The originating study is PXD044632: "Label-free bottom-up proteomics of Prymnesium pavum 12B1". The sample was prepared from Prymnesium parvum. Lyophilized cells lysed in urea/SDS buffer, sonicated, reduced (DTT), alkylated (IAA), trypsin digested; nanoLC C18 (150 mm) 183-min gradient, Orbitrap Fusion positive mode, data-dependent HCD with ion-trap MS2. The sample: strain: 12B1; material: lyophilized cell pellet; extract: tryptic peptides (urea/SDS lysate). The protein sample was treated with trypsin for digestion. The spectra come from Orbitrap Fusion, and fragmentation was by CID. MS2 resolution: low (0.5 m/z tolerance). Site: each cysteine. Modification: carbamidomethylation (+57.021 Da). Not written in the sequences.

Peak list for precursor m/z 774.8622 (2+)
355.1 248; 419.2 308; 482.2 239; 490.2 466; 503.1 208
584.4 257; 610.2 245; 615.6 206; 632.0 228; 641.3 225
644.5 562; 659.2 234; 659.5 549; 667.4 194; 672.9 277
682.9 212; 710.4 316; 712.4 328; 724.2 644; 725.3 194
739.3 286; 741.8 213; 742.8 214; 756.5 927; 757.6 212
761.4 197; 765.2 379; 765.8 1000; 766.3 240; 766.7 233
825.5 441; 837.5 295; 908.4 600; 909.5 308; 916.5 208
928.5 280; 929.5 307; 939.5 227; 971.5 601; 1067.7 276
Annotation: y3 +CM[Oxidation]R = 482.2, y5 +GA = 610.2, y6 +N = 724.2, y7 +I = 837.5, y7 2+ = 419.2, y8 +A = 908.4, y12 2+ = 682.9, y13 2+ +L = 739.3, b6 = 641.3, b7 +A = 712.4, b8 +I = 825.5, b9 +N = 939.5, b11 +GA = 1067.7, precursor-H2O 2+ = 765.8, y6 M+1 = 725.3, y8 M+1 = 909.5
Best hit: ALQEAQAINGACM[Oxidation]R, probability 99%
Formula: C61H105N21O22S2 | Calculated monoisotopic mass: 1547.7184 Da | Explained intensity: 43% | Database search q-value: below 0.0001 | Protein: ATP-grasp domain-containing protein (AB1Y20_020128, A0AB34JWF2) | Protein positions: 257-270 | Species: Prymnesium parvum